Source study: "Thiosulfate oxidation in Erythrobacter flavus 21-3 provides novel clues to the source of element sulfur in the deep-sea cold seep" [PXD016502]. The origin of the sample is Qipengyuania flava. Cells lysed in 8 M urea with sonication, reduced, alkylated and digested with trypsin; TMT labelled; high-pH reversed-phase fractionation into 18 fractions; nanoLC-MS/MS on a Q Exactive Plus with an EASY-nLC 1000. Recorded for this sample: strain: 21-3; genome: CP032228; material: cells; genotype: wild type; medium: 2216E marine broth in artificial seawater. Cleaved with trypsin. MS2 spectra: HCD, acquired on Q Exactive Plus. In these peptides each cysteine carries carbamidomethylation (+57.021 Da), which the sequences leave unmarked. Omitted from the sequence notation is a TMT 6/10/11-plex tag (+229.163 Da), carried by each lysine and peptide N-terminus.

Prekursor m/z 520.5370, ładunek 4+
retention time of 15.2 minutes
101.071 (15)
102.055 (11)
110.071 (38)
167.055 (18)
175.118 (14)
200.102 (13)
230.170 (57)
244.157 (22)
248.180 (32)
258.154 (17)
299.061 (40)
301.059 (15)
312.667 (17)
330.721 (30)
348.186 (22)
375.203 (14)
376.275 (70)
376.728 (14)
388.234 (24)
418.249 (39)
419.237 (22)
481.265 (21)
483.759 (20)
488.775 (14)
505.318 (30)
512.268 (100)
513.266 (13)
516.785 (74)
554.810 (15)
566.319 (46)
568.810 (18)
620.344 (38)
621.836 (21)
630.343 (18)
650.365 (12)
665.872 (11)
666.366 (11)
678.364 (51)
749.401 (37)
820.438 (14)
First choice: STPYAAQVAADDAGRK - 99%
Modified residues: only the fixed ones
Formula: C84[13C]8H149N23[15N]2O29
Mass error: +1.3 ppm
Observed mass: 2078.119 Da
Order not shown by the fragments: S1-T2, P3-Y4, A10-D11, A13-R15
Fragment annotation: y1 (376.28), y4^2 (330.72), y5^2 (388.23), y7^2 (481.27), y8^2 (516.79), y9^2 (566.32), y10^2 (630.34), y11^2 (665.87), b2 (418.25), b4 (678.36), b5 (749.40), b6 (820.44), y10-NH3^2 (621.84), a4 (650.37), int(AQ) (200.10), immonium Q (101.07), intact tag (230.17)